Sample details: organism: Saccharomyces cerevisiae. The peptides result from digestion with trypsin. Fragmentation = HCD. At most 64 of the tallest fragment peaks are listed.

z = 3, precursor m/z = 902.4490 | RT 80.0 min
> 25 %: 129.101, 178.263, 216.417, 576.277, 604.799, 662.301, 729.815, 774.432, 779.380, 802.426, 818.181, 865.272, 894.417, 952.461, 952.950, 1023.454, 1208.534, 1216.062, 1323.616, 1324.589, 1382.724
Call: FKELFHPEQLIN(+0.98)GKEDAANNYAR (fairly high, 90%)
Modifications: deamidation on N12
Theoretical neutral mass: 2704.3245 Da
Bonds covered: 6 of 22
Explained peaks:
m/z 779.380: y7
m/z 894.417: y8
m/z 1023.454: y9
m/z 576.277: y10++
m/z 662.301: y12++
m/z 952.461: y17++
m/z 802.426: b6
m/z 774.432: a6